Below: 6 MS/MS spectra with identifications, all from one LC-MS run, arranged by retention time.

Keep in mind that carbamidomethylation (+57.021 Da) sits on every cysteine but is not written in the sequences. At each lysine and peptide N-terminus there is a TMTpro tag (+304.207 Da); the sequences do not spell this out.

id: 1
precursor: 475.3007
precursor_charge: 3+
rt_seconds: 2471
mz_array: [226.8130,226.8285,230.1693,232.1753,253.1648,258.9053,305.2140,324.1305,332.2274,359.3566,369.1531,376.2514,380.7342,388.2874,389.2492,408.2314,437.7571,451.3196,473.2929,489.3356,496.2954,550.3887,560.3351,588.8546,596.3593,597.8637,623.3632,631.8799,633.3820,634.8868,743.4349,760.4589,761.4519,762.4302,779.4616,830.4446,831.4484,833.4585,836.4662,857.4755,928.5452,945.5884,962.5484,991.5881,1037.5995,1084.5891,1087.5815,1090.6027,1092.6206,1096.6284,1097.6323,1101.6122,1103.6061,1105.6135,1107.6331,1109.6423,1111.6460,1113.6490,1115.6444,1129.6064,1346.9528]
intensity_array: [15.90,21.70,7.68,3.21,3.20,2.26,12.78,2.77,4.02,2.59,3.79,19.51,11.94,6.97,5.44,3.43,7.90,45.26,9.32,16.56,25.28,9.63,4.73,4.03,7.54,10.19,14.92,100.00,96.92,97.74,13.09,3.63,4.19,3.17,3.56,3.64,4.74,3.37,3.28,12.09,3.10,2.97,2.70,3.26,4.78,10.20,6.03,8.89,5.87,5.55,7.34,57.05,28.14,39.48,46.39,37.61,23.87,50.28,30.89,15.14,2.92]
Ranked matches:
* ALRDNVK, probability 0.90
Identified fragments:
- tag ion, 305.2140
- b1, 376.2514
- b4++, 380.7342
- b5++, 437.7571
- y1, 451.3196
- b2, 489.3356
- y2, 550.3887
- b4-NH3, 743.4349
- b4, 760.4589
- y4-H2O, 761.4519
- y4-NH3, 762.4302
- y4, 779.4616
- b5-NH3, 857.4755

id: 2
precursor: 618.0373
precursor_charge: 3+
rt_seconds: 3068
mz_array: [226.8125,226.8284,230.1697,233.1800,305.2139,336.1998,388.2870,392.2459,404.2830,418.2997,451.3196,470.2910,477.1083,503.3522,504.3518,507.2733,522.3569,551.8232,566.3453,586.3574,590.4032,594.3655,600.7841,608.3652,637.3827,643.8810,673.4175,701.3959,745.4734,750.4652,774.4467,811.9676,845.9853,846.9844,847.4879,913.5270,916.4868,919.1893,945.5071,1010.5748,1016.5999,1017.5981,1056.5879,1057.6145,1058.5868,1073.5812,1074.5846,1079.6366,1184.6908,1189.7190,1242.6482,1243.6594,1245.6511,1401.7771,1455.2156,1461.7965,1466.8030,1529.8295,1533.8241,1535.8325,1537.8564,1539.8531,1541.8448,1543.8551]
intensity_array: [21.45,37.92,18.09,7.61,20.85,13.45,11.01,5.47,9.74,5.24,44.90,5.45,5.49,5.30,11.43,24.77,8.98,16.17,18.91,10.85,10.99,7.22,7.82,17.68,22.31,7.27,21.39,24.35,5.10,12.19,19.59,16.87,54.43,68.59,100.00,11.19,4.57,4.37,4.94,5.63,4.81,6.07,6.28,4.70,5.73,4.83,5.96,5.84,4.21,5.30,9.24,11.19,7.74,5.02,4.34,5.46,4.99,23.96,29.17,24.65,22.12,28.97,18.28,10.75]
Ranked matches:
* SDKYLADK, probability 0.99
Identified fragments:
- tag ion, 305.2139
- b1, 392.2459
- y1, 451.3196
- b3++, 470.2910
- b2, 507.2733
- b4++, 551.8232
- y2, 566.3453
- b5++, 608.3652
- y3, 637.3827
- b6++, 643.8810
- y6++, 673.4175
- b7++, 701.3959
- y4, 750.4652
- y5, 913.5270
- b7, 1401.7771

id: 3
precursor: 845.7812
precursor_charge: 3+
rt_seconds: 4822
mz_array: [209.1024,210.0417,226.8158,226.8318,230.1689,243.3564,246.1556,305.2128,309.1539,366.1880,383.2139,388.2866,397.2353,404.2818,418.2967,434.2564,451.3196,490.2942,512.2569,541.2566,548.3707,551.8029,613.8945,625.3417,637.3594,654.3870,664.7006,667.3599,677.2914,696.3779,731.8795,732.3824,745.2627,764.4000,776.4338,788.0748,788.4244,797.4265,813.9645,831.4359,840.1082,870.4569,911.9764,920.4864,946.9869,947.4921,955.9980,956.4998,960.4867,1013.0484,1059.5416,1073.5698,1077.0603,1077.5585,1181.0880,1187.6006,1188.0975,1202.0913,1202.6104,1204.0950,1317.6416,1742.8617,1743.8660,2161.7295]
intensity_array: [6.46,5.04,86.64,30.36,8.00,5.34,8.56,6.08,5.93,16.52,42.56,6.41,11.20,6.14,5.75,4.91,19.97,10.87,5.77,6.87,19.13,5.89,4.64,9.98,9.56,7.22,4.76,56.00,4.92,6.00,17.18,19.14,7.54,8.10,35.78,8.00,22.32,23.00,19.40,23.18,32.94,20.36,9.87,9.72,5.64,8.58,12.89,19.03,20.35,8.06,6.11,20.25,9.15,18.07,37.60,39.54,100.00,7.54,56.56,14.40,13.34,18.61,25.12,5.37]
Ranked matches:
* NAFRPQTVDELYTALEHAR, probability 0.99
Identified fragments:
- internal-HA, 209.1024
- y2, 246.1556
- tag ion, 305.2128
- y3-NH3, 366.1880
- y3, 383.2139
- b4++, 397.2353
- b2, 490.2942
- y4, 512.2569
- internal-PQTVD, 541.2566
- b7-NH3++, 551.8029
- y5, 625.3417
- b3, 637.3594
- b9++, 667.3599
- y6, 696.3779
- b10++, 731.8795
- b10++ isotope, 732.3824
- b4-NH3, 776.4338
- b11++, 788.4244
- y7, 797.4265
- prec-NH3+++, 840.1082
- b13++, 920.4864
- b14-H2O++, 946.9869
- b14-NH3++, 947.4921
- b14++, 955.9980
- b14++ isotope, 956.4998
- y8, 960.4867
- y9, 1073.5698
- b16++, 1077.0603
- b16++ isotope, 1077.5585
- y10, 1202.6104
- y11, 1317.6416
- y15, 1742.8617
- y15 isotope, 1743.8660

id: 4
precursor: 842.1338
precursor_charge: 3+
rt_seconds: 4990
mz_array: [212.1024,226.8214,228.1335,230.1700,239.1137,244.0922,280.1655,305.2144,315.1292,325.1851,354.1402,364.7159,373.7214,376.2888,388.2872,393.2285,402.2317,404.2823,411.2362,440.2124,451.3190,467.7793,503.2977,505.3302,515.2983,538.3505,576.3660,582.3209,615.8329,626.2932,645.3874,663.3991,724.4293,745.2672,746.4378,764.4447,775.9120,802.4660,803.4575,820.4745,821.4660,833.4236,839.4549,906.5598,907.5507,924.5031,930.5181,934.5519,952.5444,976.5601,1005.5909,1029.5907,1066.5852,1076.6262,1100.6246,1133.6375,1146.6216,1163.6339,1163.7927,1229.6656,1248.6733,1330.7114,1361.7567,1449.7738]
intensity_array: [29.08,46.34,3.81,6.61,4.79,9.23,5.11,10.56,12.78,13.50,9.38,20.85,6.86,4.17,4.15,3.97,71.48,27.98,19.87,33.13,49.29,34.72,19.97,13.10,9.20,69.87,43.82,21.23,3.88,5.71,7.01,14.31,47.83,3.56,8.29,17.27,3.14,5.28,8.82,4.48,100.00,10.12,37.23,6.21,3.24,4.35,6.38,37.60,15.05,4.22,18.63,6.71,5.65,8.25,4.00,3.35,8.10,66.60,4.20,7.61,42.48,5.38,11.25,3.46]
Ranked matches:
* VTASTGLAAGDIPNLDWSK, probability 0.99
Identified fragments:
- internal-PN, 212.1024
- internal-NL, 228.1335
- internal-AGD, 244.0922
- tag ion, 305.2144
- internal-AAGD, 315.1292
- internal-IPN, 325.1851
- a1, 376.2888
- b1, 404.2823
- internal-DIPN, 440.2124
- y1, 451.3190
- b2, 505.3302
- y2, 538.3505
- b3, 576.3660
- y7++, 582.3209
- internal-PNLDW, 626.2932
- b4-H2O, 645.3874
- b4, 663.3991
- y3, 724.4293
- b5-H2O, 746.4378
- b5, 764.4447
- b6-H2O, 803.4575
- b6, 821.4660
- y4, 839.4549
- a7, 906.5598
- b7, 934.5519
- y5, 952.5444
- b8, 1005.5909
- y6, 1066.5852
- b9, 1076.6262
- b10, 1133.6375
- y7, 1163.6339
- b11, 1248.6733
- b12, 1361.7567

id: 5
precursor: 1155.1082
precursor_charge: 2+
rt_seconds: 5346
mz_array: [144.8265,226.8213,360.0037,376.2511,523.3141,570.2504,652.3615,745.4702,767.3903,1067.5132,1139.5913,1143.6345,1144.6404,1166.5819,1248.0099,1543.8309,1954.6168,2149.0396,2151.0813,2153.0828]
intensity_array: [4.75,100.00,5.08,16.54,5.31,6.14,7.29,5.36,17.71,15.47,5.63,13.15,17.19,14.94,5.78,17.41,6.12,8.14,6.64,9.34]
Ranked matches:
* AFEDWNVPEALTIATTAR, probability 0.90
Identified fragments:
- b1, 376.2511
- b2, 523.3141
- b3, 652.3615
- b4, 767.3903
- b6, 1067.5132
- y11, 1143.6345
- y11 isotope, 1144.6404
- b7, 1166.5819

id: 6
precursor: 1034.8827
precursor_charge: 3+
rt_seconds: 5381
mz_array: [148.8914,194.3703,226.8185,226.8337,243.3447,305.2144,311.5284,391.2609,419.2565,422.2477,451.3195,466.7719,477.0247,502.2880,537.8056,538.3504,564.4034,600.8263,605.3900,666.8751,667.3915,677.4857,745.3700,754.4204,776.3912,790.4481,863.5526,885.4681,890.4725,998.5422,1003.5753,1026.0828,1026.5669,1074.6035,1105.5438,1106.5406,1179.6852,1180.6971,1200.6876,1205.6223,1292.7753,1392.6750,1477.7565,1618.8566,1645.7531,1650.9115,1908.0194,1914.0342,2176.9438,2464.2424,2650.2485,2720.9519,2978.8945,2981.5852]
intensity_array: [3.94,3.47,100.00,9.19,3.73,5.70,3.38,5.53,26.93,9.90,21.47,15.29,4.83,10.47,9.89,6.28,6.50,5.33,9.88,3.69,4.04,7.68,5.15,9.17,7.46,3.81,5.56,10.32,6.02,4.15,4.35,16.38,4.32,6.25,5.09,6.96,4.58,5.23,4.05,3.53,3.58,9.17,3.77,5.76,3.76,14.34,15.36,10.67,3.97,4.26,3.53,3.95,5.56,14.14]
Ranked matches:
* DGIVTAAAASGIVDGAACSLLMSESK, probability 0.90
Identified fragments:
- tag ion, 305.2144
- y1, 451.3195
- y2, 538.3504
- y3, 667.3915
- y4, 754.4204
- b5, 790.4481
- y5, 885.4681
- y6, 998.5422
- b8, 1003.5753
- b9, 1074.6035
Probably co-isolated: NPMELTDVADLLK (2+), giving y2 564.4034, y3 677.4857, b4 776.3912, y5 863.5526, b7 1105.5438

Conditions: The sample was prepared from Bdellovibrio bacteriovorus HD100. Recorded for this sample: strain: HD100 and K-12 MG1655; material: cell pellet; genotype: wild type; medium: Ca/HEPES buffer. Cleaved with trypsin. What were the spectra measured on? Orbitrap Fusion Lumos.